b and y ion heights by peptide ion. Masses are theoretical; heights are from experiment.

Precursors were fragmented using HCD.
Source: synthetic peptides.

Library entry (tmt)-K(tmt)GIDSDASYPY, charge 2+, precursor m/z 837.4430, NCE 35
peak_mz:182.081 | rel:3 | ann:y_1
peak_mz:279.134 | rel:100 | ann:y_2
peak_mz:442.197 | rel:5 | ann:y_3
peak_mz:480.300 | rel:3 | ann:b_5 2+
peak_mz:537.813 | rel:92 | ann:b_6 2+
peak_mz:573.332 | rel:39 | ann:b_7 2+
peak_mz:587.428 | rel:10 | ann:b_1
peak_mz:616.848 | rel:59 | ann:b_8 2+
peak_mz:644.450 | rel:3 | ann:b_2
peak_mz:698.380 | rel:8 | ann:b_9 2+
peak_mz:757.534 | rel:3 | ann:b_3
peak_mz:872.561 | rel:12 | ann:b_4
peak_mz:1074.620 | rel:14 | ann:b_6
peak_mz:1145.657 | rel:5 | ann:b_7
peak_mz:1232.689 | rel:8 | ann:b_8
peak_mz:1395.752 | rel:2 | ann:b_9

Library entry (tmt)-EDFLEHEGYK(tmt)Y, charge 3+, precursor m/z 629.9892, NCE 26
peak_mz:182.081 | rel:6 | ann:y_1
peak_mz:359.213 | rel:2 | ann:b_1
peak_mz:444.737 | rel:1 | ann:y_5 2+
peak_mz:474.240 | rel:15 | ann:b_2
peak_mz:500.750 | rel:67 | ann:b_6 2+
peak_mz:513.266 | rel:43 | ann:y_6 2+
peak_mz:539.339 | rel:22 | ann:y_2
peak_mz:565.272 | rel:84 | ann:b_7 2+
peak_mz:577.788 | rel:5 | ann:y_7 2+
peak_mz:593.783 | rel:30 | ann:b_8 2+
peak_mz:621.308 | rel:15 | ann:b_3
peak_mz:675.314 | rel:13 | ann:b_9 2+
peak_mz:702.402 | rel:19 | ann:y_3
peak_mz:707.864 | rel:15 | ann:y_9 2+
peak_mz:734.392 | rel:22 | ann:b_4
peak_mz:759.424 | rel:100 | ann:y_4
peak_mz:765.377 | rel:2 | ann:y_10 2+
peak_mz:863.435 | rel:89 | ann:b_5
peak_mz:888.466 | rel:60 | ann:y_5
peak_mz:1000.494 | rel:5 | ann:b_6
peak_mz:1025.525 | rel:8 | ann:y_6
peak_mz:1154.568 | rel:2 | ann:y_7

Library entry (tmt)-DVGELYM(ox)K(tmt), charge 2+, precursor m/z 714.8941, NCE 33
peak_mz:345.197 | rel:100 | ann:b_1
peak_mz:376.276 | rel:46 | ann:y_1
peak_mz:444.266 | rel:46 | ann:b_2
peak_mz:501.287 | rel:15 | ann:b_3
peak_mz:523.311 | rel:8 | ann:y_2
peak_mz:630.330 | rel:69 | ann:b_4
peak_mz:743.414 | rel:46 | ann:b_5
peak_mz:906.477 | rel:23 | ann:b_6
peak_mz:985.523 | rel:8 | ann:y_6

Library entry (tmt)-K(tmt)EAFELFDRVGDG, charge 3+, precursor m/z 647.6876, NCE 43
peak_mz:191.066 | rel:9 | ann:y_2
peak_mz:248.088 | rel:4 | ann:y_3
peak_mz:294.218 | rel:12 | ann:b_1 2+
peak_mz:347.156 | rel:3 | ann:y_4
peak_mz:358.739 | rel:60 | ann:b_2 2+
peak_mz:394.258 | rel:32 | ann:b_3 2+
peak_mz:467.792 | rel:31 | ann:b_4 2+
peak_mz:503.257 | rel:57 | ann:y_5
peak_mz:532.313 | rel:100 | ann:b_5 2+
peak_mz:587.428 | rel:5 | ann:b_1
peak_mz:588.855 | rel:36 | ann:b_6 2+
peak_mz:618.284 | rel:7 | ann:y_6
peak_mz:662.389 | rel:6 | ann:b_7 2+
peak_mz:716.471 | rel:4 | ann:b_2
peak_mz:719.903 | rel:27 | ann:b_8 2+
peak_mz:765.353 | rel:12 | ann:y_7
peak_mz:787.508 | rel:3 | ann:b_3
peak_mz:878.437 | rel:16 | ann:y_8
peak_mz:934.576 | rel:2 | ann:b_4
peak_mz:1007.479 | rel:6 | ann:y_9
peak_mz:1063.619 | rel:6 | ann:b_5
peak_mz:1154.548 | rel:7 | ann:y_10
peak_mz:1176.703 | rel:2 | ann:b_6
peak_mz:1225.585 | rel:6 | ann:y_11
peak_mz:1354.627 | rel:4 | ann:y_12

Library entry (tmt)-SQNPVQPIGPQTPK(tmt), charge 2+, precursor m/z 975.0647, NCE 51
peak_mz:317.202 | rel:82 | ann:b_1
peak_mz:376.276 | rel:31 | ann:y_1
peak_mz:445.261 | rel:72 | ann:b_2
peak_mz:473.328 | rel:59 | ann:y_2
peak_mz:559.304 | rel:100 | ann:b_3
peak_mz:574.376 | rel:5 | ann:y_3
peak_mz:656.357 | rel:25 | ann:b_4
peak_mz:755.425 | rel:10 | ann:b_5
peak_mz:799.488 | rel:1 | ann:y_5
peak_mz:856.509 | rel:2 | ann:y_6
peak_mz:883.484 | rel:3 | ann:b_6

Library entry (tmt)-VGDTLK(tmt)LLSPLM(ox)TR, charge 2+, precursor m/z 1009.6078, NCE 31
peak_mz:175.119 | rel:25 | ann:y_1
peak_mz:276.167 | rel:10 | ann:y_2
peak_mz:329.239 | rel:28 | ann:b_1
peak_mz:386.260 | rel:6 | ann:b_2
peak_mz:501.287 | rel:100 | ann:b_3
peak_mz:602.335 | rel:14 | ann:b_4
peak_mz:633.339 | rel:20 | ann:y_5
peak_mz:693.442 | rel:11 | ann:b_9 2+
peak_mz:715.419 | rel:14 | ann:b_5
peak_mz:720.371 | rel:26 | ann:y_6
peak_mz:759.468 | rel:83 | ann:y_11 2+
peak_mz:798.510 | rel:5 | ann:b_11 2+
peak_mz:816.981 | rel:4 | ann:y_12 2+
peak_mz:833.455 | rel:13 | ann:y_7
peak_mz:845.492 | rel:16 | ann:y_13 2+
peak_mz:922.552 | rel:5 | ann:b_13 2+
peak_mz:1072.677 | rel:26 | ann:b_6
peak_mz:1185.761 | rel:18 | ann:b_7
peak_mz:1298.845 | rel:37 | ann:b_8
peak_mz:1303.797 | rel:11 | ann:y_9
peak_mz:1385.877 | rel:27 | ann:b_9
peak_mz:1416.881 | rel:5 | ann:y_10
peak_mz:1517.929 | rel:26 | ann:y_11
peak_mz:1689.977 | rel:10 | ann:y_13

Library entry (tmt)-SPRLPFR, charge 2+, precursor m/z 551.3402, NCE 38
peak_mz:175.119 | rel:100 | ann:y_1
peak_mz:317.202 | rel:38 | ann:b_1
peak_mz:322.187 | rel:4 | ann:y_2
peak_mz:390.750 | rel:2 | ann:b_5 2+
peak_mz:393.243 | rel:19 | ann:y_6 2+
peak_mz:419.240 | rel:21 | ann:y_3
peak_mz:464.284 | rel:14 | ann:b_6 2+
peak_mz:532.324 | rel:16 | ann:y_4
peak_mz:570.356 | rel:14 | ann:b_3
peak_mz:683.440 | rel:5 | ann:b_4
peak_mz:785.478 | rel:13 | ann:y_6

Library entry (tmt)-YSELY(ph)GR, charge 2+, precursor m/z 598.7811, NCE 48
peak_mz:175.119 | rel:67 | ann:y_1
peak_mz:232.140 | rel:25 | ann:y_2
peak_mz:393.234 | rel:33 | ann:b_1
peak_mz:475.170 | rel:14 | ann:y_3
peak_mz:480.266 | rel:37 | ann:b_2
peak_mz:588.254 | rel:24 | ann:y_4
peak_mz:609.308 | rel:100 | ann:b_3
peak_mz:717.297 | rel:3 | ann:y_5
peak_mz:722.392 | rel:24 | ann:b_4
peak_mz:804.329 | rel:16 | ann:y_6

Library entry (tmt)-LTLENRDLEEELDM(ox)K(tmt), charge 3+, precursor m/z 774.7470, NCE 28
peak_mz:343.254 | rel:26 | ann:b_1
peak_mz:376.276 | rel:21 | ann:y_1
peak_mz:444.302 | rel:11 | ann:b_2
peak_mz:478.790 | rel:11 | ann:b_6 2+
peak_mz:523.311 | rel:37 | ann:y_2
peak_mz:536.303 | rel:37 | ann:b_7 2+
peak_mz:557.386 | rel:11 | ann:b_3
peak_mz:638.338 | rel:11 | ann:y_3
peak_mz:657.367 | rel:26 | ann:b_9 2+
peak_mz:686.429 | rel:37 | ann:b_4
peak_mz:721.888 | rel:26 | ann:b_10 2+
peak_mz:751.422 | rel:11 | ann:y_4
peak_mz:786.409 | rel:42 | ann:b_11 2+
peak_mz:818.906 | rel:26 | ann:y_11 2+
peak_mz:842.951 | rel:16 | ann:b_12 2+
peak_mz:880.465 | rel:5 | ann:y_5
peak_mz:900.465 | rel:100 | ann:b_13 2+
peak_mz:990.493 | rel:11 | ann:y_14 2+

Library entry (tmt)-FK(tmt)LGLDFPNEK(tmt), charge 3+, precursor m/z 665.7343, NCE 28
peak_mz:358.711 | rel:17 | ann:y_4 2+
peak_mz:367.752 | rel:2 | ann:b_2 2+
peak_mz:376.276 | rel:4 | ann:y_1
peak_mz:424.294 | rel:3 | ann:b_3 2+
peak_mz:432.245 | rel:4 | ann:y_5 2+
peak_mz:452.805 | rel:3 | ann:b_4 2+
peak_mz:505.318 | rel:3 | ann:y_2
peak_mz:509.347 | rel:9 | ann:b_5 2+
peak_mz:566.860 | rel:100 | ann:b_6 2+
peak_mz:619.361 | rel:4 | ann:y_3
peak_mz:640.394 | rel:42 | ann:b_7 2+
peak_mz:688.921 | rel:3 | ann:b_8 2+
peak_mz:716.414 | rel:29 | ann:y_4
peak_mz:745.942 | rel:2 | ann:b_9 2+
peak_mz:809.982 | rel:2 | ann:y_10 2+
peak_mz:810.464 | rel:4 | ann:b_10 2+
peak_mz:863.482 | rel:26 | ann:y_5
peak_mz:978.509 | rel:2 | ann:y_6
peak_mz:1091.593 | rel:1 | ann:y_7
peak_mz:1132.713 | rel:2 | ann:b_6
peak_mz:1148.615 | rel:1 | ann:y_8
peak_mz:1279.781 | rel:2 | ann:b_7

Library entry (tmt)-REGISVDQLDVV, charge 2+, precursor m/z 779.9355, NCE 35
peak_mz:217.155 | rel:3 | ann:y_2
peak_mz:386.271 | rel:1 | ann:b_1
peak_mz:436.264 | rel:2 | ann:b_6 2+
peak_mz:493.777 | rel:53 | ann:b_7 2+
peak_mz:515.314 | rel:1 | ann:b_2
peak_mz:557.806 | rel:21 | ann:b_8 2+
peak_mz:614.348 | rel:7 | ann:b_9 2+
peak_mz:671.862 | rel:100 | ann:b_10 2+
peak_mz:685.419 | rel:1 | ann:b_4
peak_mz:721.396 | rel:6 | ann:b_11 2+
peak_mz:772.451 | rel:1 | ann:b_5
peak_mz:871.520 | rel:1 | ann:b_6
peak_mz:986.547 | rel:8 | ann:b_7
peak_mz:987.536 | rel:2 | ann:y_9
peak_mz:1114.605 | rel:3 | ann:b_8
peak_mz:1227.689 | rel:1 | ann:b_9
peak_mz:1342.716 | rel:5 | ann:b_10

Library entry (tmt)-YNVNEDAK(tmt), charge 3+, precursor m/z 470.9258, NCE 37
peak_mz:224.160 | rel:1 | ann:y_2 2+
peak_mz:376.276 | rel:40 | ann:y_1
peak_mz:447.313 | rel:56 | ann:y_2
peak_mz:507.276 | rel:100 | ann:b_2
peak_mz:562.340 | rel:36 | ann:y_3
peak_mz:606.345 | rel:20 | ann:b_3
peak_mz:691.382 | rel:16 | ann:y_4
peak_mz:720.388 | rel:2 | ann:b_4
peak_mz:805.425 | rel:9 | ann:y_5

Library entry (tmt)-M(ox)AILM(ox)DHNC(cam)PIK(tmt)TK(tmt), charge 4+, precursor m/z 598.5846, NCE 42
peak_mz:376.276 | rel:28 | ann:y_1
peak_mz:377.206 | rel:9 | ann:b_1
peak_mz:402.254 | rel:1 | ann:y_6 3+
peak_mz:417.794 | rel:23 | ann:y_3 2+
peak_mz:448.243 | rel:15 | ann:b_2
peak_mz:474.336 | rel:14 | ann:y_4 2+
peak_mz:477.323 | rel:31 | ann:y_2
peak_mz:485.955 | rel:10 | ann:y_8 3+
peak_mz:522.863 | rel:100 | ann:y_5 2+
peak_mz:524.297 | rel:3 | ann:y_9 3+
peak_mz:561.327 | rel:15 | ann:b_3
peak_mz:602.878 | rel:43 | ann:y_6 2+
peak_mz:611.004 | rel:2 | ann:y_11 3+
peak_mz:659.899 | rel:31 | ann:y_7 2+
peak_mz:674.411 | rel:8 | ann:b_4
peak_mz:728.429 | rel:9 | ann:y_8 2+
peak_mz:785.942 | rel:3 | ann:y_9 2+
peak_mz:834.581 | rel:6 | ann:y_3
peak_mz:859.460 | rel:1 | ann:y_10 2+
peak_mz:936.473 | rel:1 | ann:b_6
peak_mz:1044.718 | rel:6 | ann:y_5

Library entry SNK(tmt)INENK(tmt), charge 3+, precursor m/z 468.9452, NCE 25
peak_mz:202.082 | rel:21 | ann:b_2
peak_mz:280.174 | rel:41 | ann:b_3 2+
peak_mz:336.716 | rel:7 | ann:b_4 2+
peak_mz:367.206 | rel:14 | ann:y_4 2+
peak_mz:376.276 | rel:45 | ann:y_1
peak_mz:393.737 | rel:10 | ann:b_5 2+
peak_mz:423.748 | rel:3 | ann:y_5 2+
peak_mz:458.258 | rel:17 | ann:b_6 2+
peak_mz:490.319 | rel:83 | ann:y_2
peak_mz:559.340 | rel:100 | ann:b_3
peak_mz:602.377 | rel:14 | ann:y_6 2+
peak_mz:619.361 | rel:69 | ann:y_3
peak_mz:672.424 | rel:38 | ann:b_4
peak_mz:733.404 | rel:76 | ann:y_4
peak_mz:786.467 | rel:3 | ann:b_5